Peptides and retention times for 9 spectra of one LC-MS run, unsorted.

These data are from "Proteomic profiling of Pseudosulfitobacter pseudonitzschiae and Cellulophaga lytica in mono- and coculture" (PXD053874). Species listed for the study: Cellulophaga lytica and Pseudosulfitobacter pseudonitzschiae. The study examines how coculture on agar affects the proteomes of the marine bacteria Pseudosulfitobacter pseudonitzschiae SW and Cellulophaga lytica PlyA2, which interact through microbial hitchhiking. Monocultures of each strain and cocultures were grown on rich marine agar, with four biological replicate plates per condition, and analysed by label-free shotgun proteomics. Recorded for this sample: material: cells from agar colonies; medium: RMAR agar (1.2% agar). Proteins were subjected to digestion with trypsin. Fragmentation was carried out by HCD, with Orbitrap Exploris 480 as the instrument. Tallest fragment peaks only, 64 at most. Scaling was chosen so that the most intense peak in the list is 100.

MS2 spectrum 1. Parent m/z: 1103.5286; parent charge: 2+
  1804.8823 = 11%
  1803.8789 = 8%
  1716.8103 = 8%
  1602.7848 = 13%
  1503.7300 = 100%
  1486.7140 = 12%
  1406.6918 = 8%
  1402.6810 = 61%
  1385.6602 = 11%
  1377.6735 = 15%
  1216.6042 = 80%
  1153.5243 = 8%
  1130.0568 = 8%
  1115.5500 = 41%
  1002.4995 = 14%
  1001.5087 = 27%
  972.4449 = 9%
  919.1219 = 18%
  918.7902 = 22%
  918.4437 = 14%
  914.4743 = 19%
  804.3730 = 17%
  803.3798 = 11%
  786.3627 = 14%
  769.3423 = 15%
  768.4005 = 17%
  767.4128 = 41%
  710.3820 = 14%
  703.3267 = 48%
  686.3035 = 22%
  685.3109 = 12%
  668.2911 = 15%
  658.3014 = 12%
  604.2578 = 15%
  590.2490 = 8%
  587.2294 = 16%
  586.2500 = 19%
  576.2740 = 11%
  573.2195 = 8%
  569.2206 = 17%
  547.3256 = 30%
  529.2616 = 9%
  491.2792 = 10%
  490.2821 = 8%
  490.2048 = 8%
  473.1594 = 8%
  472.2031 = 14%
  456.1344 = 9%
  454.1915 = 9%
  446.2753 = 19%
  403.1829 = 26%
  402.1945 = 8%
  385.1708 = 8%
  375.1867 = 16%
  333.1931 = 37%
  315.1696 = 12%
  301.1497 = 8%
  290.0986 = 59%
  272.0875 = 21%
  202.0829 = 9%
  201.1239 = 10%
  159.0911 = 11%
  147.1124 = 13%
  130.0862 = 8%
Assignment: SSDLSNVTWTNSFGYTLWK
Posterior probability: 99%
Fragment assignments: 130.0862 -> y1-NH3, 147.1124 -> y1, 159.0911 -> Imm-W, 201.1239 -> internal-LS, 202.0829 -> internal-SN, 272.0875 -> b3-H2O, 290.0986 -> b3, 301.1497 -> internal-SNV, 333.1931 -> y2, 375.1867 -> a4, 385.1708 -> b4-H2O, 403.1829 -> b4, 446.2753 -> y3, 472.2031 -> b5-H2O, 547.3256 -> y4, 586.2500 -> b6-H2O, 587.2294 -> b6-NH3, 604.2578 -> b6, 685.3109 -> b7-H2O, 686.3035 -> b7-NH3, 703.3267 -> b7, 710.3820 -> y5, 767.4128 -> y6, 786.3627 -> b8-H2O, 804.3730 -> b8, 914.4743 -> y7, 972.4449 -> b9-H2O, 1001.5087 -> y8, 1115.5500 -> y9, 1216.6042 -> y10, 1385.6602 -> y11-NH3, 1402.6810 -> y11, 1486.7140 -> y12-NH3, 1503.7300 -> y12, 1602.7848 -> y13, 1803.8789 -> y15, 1804.8823 -> y15 isotope
Eluted at 45.4 min

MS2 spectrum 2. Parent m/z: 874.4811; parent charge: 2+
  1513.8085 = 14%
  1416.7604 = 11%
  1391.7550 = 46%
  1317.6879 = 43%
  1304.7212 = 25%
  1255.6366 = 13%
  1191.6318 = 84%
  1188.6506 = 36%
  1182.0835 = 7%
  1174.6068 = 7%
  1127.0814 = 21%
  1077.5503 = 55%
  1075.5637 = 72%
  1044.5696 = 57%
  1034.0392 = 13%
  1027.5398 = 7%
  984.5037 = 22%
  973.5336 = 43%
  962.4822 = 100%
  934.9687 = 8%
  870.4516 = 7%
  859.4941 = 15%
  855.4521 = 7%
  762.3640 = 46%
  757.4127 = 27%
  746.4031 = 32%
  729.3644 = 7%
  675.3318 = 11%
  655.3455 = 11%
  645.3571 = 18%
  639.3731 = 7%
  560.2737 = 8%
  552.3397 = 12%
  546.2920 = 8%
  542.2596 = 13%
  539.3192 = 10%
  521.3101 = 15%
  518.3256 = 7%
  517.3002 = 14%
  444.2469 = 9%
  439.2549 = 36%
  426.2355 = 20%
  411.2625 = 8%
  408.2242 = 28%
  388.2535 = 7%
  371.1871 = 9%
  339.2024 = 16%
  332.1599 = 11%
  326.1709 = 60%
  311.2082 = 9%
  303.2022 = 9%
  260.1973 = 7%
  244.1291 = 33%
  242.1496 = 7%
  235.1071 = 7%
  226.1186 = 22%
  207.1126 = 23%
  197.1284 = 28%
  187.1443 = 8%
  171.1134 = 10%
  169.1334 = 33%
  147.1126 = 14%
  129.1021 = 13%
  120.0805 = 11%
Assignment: AATISLFANLTQEQLK
Posterior probability: 90%
Fragment assignments: 120.0805 -> Imm-F, 129.1021 -> y1-H2O, 147.1126 -> y1, 226.1186 -> b3-H2O, 244.1291 -> b3, 260.1973 -> y2, 339.2024 -> b4-H2O, 388.2535 -> y3, 426.2355 -> b5-H2O, 444.2469 -> b5, 517.3002 -> y4, 539.3192 -> b6-H2O, 645.3571 -> y5, 746.4031 -> y6, 859.4941 -> y7, 973.5336 -> y8, 1027.5398 -> y9-NH3, 1044.5696 -> y9, 1174.6068 -> y10-NH3, 1191.6318 -> y10, 1304.7212 -> y11, 1391.7550 -> y12
Eluted at 41.2 min

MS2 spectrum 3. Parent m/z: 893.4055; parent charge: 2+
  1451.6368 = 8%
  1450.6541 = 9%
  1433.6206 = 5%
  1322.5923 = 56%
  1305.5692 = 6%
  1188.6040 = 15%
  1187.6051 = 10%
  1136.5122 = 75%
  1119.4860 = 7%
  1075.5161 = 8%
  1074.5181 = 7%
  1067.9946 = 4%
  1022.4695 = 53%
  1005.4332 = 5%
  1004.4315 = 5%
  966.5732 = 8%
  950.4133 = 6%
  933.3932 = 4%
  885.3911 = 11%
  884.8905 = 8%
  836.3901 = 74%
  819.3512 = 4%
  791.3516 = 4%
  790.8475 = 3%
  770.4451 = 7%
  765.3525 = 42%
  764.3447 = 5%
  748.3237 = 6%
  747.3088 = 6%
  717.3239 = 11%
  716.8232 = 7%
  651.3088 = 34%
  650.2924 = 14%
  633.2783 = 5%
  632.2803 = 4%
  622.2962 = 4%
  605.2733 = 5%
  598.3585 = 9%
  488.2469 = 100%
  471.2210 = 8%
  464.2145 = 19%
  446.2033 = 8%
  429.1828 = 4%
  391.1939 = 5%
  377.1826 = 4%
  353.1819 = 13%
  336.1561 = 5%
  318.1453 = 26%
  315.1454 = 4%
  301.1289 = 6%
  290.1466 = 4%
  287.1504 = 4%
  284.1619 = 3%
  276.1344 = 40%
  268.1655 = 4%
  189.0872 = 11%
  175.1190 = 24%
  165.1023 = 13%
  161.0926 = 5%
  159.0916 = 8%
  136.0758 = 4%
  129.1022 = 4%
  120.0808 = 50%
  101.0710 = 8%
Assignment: STFQWNWANYPTDR
Posterior probability: 99%
Fragment assignments: 101.0710 -> Imm-Q, 120.0808 -> Imm-F, 136.0758 -> Imm-Y, 159.0916 -> Imm-W, 161.0926 -> a2, 175.1190 -> y1, 189.0872 -> b2, 276.1344 -> internal-FQ, 287.1504 -> internal-QW-CO, 290.1466 -> y2, 301.1289 -> internal-WN, 315.1454 -> internal-QW, 318.1453 -> b3-H2O, 336.1561 -> b3, 377.1826 -> internal-TFQ, 391.1939 -> y3, 446.2033 -> b4-H2O, 464.2145 -> b4, 471.2210 -> y4-NH3, 488.2469 -> y4, 622.2962 -> a5, 632.2803 -> b5-H2O, 650.2924 -> b5, 651.3088 -> y5, 716.8232 -> y11-H2O++, 717.3239 -> y11-H2O++ isotope, 747.3088 -> b6-NH3, 748.3237 -> y6-NH3, 765.3525 -> y6, 790.8475 -> y12-NH3++, 791.3516 -> y12-NH3++ isotope, 836.3901 -> y7, 884.8905 -> p-NH3++, 885.3911 -> p-NH3++ isotope, 933.3932 -> b7-NH3, 950.4133 -> b7, 1004.4315 -> b8-NH3, 1005.4332 -> b8-NH3 isotope, 1022.4695 -> y8, 1119.4860 -> y9-NH3, 1136.5122 -> y9, 1305.5692 -> y10-NH3, 1322.5923 -> y10, 1433.6206 -> y11-NH3, 1450.6541 -> y11
Eluted at 37.1 min

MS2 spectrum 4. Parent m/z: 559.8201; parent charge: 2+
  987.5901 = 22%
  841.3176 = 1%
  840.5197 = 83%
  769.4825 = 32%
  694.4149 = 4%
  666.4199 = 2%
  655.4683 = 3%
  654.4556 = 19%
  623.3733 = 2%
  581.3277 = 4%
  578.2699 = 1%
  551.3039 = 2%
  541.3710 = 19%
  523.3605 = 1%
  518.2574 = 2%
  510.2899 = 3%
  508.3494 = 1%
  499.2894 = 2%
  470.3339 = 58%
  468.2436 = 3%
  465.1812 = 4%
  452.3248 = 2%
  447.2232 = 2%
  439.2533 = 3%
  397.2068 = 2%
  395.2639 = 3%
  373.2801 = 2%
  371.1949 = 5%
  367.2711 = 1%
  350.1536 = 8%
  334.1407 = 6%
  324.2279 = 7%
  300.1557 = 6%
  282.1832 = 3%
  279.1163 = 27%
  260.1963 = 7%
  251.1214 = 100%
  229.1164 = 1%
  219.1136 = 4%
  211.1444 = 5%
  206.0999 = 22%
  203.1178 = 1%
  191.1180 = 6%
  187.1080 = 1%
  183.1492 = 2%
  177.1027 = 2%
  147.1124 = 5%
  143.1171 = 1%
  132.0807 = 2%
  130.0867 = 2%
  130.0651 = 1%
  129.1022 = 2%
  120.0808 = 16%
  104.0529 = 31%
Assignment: MFADLAPLLK
Posterior probability: 99%
Fragment assignments: 104.0529 -> Imm-M, 120.0808 -> Imm-F, 129.1022 -> y1-H2O, 130.0867 -> y1-NH3, 147.1124 -> y1, 183.1492 -> internal-PL-CO, 191.1180 -> internal-FA-CO, 211.1444 -> internal-PL, 219.1136 -> internal-FA, 229.1164 -> internal-DL, 251.1214 -> a2, 260.1963 -> y2, 279.1163 -> b2, 282.1832 -> internal-LAP, 300.1557 -> internal-ADL, 324.2279 -> internal-PLL, 334.1407 -> internal-FAD, 350.1536 -> b3, 371.1949 -> internal-ADLA, 373.2801 -> y3, 395.2639 -> internal-LAPL, 397.2068 -> internal-DLAP, 447.2232 -> internal-FADL, 452.3248 -> y4-H2O, 465.1812 -> b4, 470.3339 -> y4, 541.3710 -> y5, 551.3039 -> p-NH3++, 578.2699 -> b5, 654.4556 -> y6, 769.4825 -> y7, 840.5197 -> y8, 987.5901 -> y9
Eluted at 41.3 min

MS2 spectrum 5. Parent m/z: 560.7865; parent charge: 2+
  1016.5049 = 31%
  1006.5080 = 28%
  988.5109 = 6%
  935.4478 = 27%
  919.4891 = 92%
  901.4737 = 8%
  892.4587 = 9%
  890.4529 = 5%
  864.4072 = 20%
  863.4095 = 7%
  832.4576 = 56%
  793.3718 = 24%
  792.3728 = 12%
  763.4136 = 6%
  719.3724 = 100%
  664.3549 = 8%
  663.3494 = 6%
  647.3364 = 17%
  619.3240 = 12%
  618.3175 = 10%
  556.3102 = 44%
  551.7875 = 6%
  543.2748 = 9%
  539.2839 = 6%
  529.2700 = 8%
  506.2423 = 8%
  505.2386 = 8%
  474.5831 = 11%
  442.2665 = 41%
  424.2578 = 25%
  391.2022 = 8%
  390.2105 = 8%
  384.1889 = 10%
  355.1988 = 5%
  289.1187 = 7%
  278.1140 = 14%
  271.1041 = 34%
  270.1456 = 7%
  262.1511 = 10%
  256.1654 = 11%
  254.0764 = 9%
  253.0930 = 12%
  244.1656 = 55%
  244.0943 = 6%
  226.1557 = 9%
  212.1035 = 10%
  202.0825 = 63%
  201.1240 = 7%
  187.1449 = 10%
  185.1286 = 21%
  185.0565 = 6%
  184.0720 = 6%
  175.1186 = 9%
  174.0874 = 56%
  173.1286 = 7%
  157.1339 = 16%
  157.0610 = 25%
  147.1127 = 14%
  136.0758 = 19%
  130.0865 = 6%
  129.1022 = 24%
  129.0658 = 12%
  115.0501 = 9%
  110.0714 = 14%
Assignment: NSSLYNPTPK
Posterior probability: 99%
Fragment assignments: 129.1022 -> y1-H2O, 130.0865 -> y1-NH3, 136.0758 -> Imm-Y, 147.1127 -> y1, 173.1286 -> internal-SL-CO, 174.0874 -> a2, 184.0720 -> b2-H2O, 185.0565 -> b2-NH3, 201.1240 -> internal-SL, 202.0825 -> b2, 212.1035 -> internal-NP, 226.1557 -> y2-H2O, 244.1656 -> y2, 270.1456 -> y5-NH3++, 271.1041 -> b3-H2O, 278.1140 -> internal-YN, 384.1889 -> b4-H2O, 424.2578 -> y4-H2O, 442.2665 -> y4, 539.2839 -> y5-NH3, 556.3102 -> y5, 719.3724 -> y6, 832.4576 -> y7, 901.4737 -> y8-H2O, 919.4891 -> y8, 988.5109 -> y9-H2O
Eluted at 15.8 min

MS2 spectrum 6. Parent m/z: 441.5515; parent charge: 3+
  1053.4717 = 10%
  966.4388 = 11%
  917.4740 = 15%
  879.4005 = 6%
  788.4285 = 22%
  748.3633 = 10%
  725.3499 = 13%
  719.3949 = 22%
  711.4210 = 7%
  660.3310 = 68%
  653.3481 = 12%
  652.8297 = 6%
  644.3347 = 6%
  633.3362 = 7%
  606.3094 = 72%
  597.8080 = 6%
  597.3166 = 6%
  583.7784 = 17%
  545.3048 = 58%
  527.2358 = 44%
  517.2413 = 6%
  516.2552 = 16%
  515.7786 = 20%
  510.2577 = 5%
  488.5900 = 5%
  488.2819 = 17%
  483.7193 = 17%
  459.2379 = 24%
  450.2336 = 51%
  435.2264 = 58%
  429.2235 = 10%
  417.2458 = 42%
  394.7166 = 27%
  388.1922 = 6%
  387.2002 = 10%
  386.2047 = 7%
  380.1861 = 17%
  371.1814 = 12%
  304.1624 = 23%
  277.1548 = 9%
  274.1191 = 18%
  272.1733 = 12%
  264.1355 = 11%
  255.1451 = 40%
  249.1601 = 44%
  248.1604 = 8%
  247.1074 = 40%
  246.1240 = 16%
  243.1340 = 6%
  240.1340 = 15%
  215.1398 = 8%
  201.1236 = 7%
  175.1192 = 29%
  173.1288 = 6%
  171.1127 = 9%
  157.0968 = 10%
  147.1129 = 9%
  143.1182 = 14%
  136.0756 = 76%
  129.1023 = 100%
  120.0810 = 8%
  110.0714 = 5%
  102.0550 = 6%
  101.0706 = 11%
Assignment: GVISSMDDRAGSK
Posterior probability: 99%
Fragment assignments: 129.1023 -> a2, 147.1129 -> y1, 157.0968 -> b2, 483.7193 -> y9++, 527.2358 -> y10++, 583.7784 -> y11++, 633.3362 -> y6, 748.3633 -> y7, 879.4005 -> y8, 966.4388 -> y9, 1053.4717 -> y10
Probable second peptide in the scan: QYIEKDGALER (3+), giving 175.1192 -> y1, 304.1624 -> y2, 417.2458 -> y3, 488.2819 -> y4, 545.3048 -> y5, 660.3310 -> y6, 788.4285 -> y7, 917.4740 -> y8
Eluted at 14.1 min

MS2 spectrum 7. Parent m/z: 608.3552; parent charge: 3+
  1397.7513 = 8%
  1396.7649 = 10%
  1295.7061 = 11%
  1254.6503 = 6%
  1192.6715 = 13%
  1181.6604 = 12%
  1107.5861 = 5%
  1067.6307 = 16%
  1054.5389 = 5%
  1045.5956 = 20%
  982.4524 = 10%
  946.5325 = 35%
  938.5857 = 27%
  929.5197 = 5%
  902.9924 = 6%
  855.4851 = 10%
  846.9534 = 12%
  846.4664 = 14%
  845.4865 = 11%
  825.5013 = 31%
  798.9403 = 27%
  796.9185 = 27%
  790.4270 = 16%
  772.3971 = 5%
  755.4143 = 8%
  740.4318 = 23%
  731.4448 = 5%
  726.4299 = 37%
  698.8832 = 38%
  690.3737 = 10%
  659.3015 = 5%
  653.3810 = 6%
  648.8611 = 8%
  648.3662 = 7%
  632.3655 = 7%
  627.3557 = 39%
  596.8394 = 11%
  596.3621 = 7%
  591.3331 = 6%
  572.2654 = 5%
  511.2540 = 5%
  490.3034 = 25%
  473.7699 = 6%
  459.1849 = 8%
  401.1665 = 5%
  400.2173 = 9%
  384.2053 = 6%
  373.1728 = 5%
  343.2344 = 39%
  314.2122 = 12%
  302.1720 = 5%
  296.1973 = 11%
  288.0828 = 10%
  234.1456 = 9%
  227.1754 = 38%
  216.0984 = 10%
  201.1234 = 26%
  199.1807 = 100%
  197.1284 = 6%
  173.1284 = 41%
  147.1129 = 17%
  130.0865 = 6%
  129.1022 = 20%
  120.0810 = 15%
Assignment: ILSITNNELVVHFPVK
Posterior probability: 99%
Fragment assignments: 120.0810 -> Imm-F, 129.1022 -> y1-H2O, 130.0865 -> y1-NH3, 147.1129 -> y1, 173.1284 -> internal-LS-CO, 197.1284 -> internal-PV, 199.1807 -> a2, 201.1234 -> internal-LS, 216.0984 -> internal-TN, 227.1754 -> b2, 296.1973 -> b3-H2O, 302.1720 -> internal-SIT, 314.2122 -> b3, 343.2344 -> y3, 384.2053 -> internal-VHF, 459.1849 -> internal-TNNE, 490.3034 -> y4, 591.3331 -> y10++, 627.3557 -> y5, 648.3662 -> y11++, 690.3737 -> y12-NH3++, 698.8832 -> y12++, 726.4299 -> y6, 755.4143 -> y13++, 790.4270 -> y14-NH3++, 798.9403 -> y14++, 825.5013 -> y7, 846.4664 -> y15-H2O++, 846.9534 -> y15-NH3++, 855.4851 -> y15++, 938.5857 -> y8, 1067.6307 -> y9, 1181.6604 -> y10, 1295.7061 -> y11, 1396.7649 -> y12
Probable second peptide in the scan: VGDKVQLVGDDLFVTNVERLSK (4+), giving 234.1456 -> y2, 400.2173 -> b4, 731.4448 -> y6, 740.4318 -> b7, 845.4865 -> y7, 946.5325 -> y8, 1045.5956 -> y9, 1192.6715 -> y10
Eluted at 36.4 min

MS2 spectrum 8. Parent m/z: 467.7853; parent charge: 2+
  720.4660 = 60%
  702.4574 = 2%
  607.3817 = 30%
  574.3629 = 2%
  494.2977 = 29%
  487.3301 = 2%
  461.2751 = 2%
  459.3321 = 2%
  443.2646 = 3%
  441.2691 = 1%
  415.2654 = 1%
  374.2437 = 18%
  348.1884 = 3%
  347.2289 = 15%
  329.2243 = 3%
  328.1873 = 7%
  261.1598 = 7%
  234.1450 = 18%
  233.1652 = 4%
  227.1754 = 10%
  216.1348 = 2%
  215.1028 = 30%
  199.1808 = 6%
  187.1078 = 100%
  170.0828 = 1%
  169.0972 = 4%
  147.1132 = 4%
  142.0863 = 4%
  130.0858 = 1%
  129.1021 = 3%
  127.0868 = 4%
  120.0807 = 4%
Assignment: DVLLFLSK
Posterior probability: 99%
Fragment assignments: 120.0807 -> Imm-F, 129.1021 -> y1-H2O, 130.0858 -> y1-NH3, 147.1132 -> y1, 187.1078 -> a2, 199.1808 -> internal-LL-CO, 215.1028 -> b2, 216.1348 -> y2-H2O, 227.1754 -> internal-LL, 233.1652 -> internal-LF-CO, 234.1450 -> y2, 261.1598 -> internal-LF, 328.1873 -> b3, 347.2289 -> y3, 374.2437 -> internal-LLF, 441.2691 -> b4, 461.2751 -> internal-LFLS, 487.3301 -> internal-LLFL, 494.2977 -> y4, 607.3817 -> y5, 702.4574 -> y6-H2O, 720.4660 -> y6
Eluted at 39.4 min

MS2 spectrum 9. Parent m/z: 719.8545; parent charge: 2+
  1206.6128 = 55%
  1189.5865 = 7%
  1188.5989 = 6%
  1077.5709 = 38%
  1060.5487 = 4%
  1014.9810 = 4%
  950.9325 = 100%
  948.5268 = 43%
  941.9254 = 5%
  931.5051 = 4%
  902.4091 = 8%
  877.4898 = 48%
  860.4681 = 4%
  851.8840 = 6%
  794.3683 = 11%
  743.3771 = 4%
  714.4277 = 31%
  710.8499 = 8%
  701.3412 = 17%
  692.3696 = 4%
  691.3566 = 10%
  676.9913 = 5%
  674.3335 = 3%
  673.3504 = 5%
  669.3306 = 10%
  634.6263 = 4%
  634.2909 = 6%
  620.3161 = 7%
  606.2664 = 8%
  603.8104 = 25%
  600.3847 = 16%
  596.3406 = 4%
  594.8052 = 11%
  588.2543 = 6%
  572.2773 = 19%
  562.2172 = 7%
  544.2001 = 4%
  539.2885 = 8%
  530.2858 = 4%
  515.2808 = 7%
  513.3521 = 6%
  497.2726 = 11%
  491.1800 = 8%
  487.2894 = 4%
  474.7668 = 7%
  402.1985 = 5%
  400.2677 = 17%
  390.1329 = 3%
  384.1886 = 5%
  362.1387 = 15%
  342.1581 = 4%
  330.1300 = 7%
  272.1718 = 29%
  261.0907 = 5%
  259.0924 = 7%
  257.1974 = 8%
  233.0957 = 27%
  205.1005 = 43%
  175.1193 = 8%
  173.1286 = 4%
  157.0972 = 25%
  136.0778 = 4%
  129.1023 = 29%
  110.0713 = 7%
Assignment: TMEEAYNSIKPR
Posterior probability: 99%
Fragment assignments: 136.0778 -> Imm-Y, 175.1193 -> y1, 205.1005 -> a2, 233.0957 -> b2, 259.0924 -> internal-EE, 261.0907 -> internal-ME, 272.1718 -> y2, 330.1300 -> internal-EEA, 362.1387 -> b3, 390.1329 -> internal-MEE, 400.2677 -> y3, 474.7668 -> y8++, 491.1800 -> b4, 513.3521 -> y4, 530.2858 -> y9-H2O++, 539.2885 -> y9++, 562.2172 -> b5, 594.8052 -> y10-H2O++, 600.3847 -> y5, 603.8104 -> y10++, 669.3306 -> y11++, 710.8499 -> p-H2O++, 714.4277 -> y6, 860.4681 -> y7-NH3, 877.4898 -> y7, 931.5051 -> y8-NH3, 948.5268 -> y8, 1060.5487 -> y9-NH3, 1077.5709 -> y9, 1188.5989 -> y10-H2O, 1189.5865 -> y10-NH3, 1206.6128 -> y10
Eluted at 19.8 min